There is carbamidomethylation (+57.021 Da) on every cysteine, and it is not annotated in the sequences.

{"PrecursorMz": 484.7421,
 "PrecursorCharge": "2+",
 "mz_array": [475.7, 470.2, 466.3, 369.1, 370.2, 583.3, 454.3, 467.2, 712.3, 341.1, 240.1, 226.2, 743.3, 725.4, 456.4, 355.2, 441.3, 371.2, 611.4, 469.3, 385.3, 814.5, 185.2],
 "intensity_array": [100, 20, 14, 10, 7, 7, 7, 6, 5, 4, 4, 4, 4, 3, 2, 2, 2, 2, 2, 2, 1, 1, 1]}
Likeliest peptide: QQEIEDAK(+8.01)
Match confidence: 99%
Runners-up: none
Mods: a heavy SILAC label on K8
Monoisotopic mass: 967.4702 Da
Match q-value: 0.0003
Source protein: Large ribosomal subunit protein bL9 (rplI, A6QD54)
Protein positions: 59-66
Organism: Staphylococcus aureus
Neutral mass: 967.470 Da
Residues whose order the peaks leave open: A7-K8
Peak annotations:
parent-H2O++ 475.7
y4 470.2
b3-NH3 369.1
y5 583.3
y6 712.3
y3 341.1
b2-NH3 240.1
y2 226.2
b6 743.3
b6-H2O 725.4
b5-NH3 611.4

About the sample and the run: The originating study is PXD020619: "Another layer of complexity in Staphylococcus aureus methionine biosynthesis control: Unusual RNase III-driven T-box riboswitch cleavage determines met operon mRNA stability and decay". In terms of species, the sample is from Staphylococcus aureus subsp. aureus str. Newman. Experimental condition: strain: Newman; material: cells; medium: chemically defined medium without methionine; treatment: methionine addition after methionine deprivation; dose: 10 mM methionine. Cleaved with trypsin. MS2 resolution: low (0.5 m/z tolerance).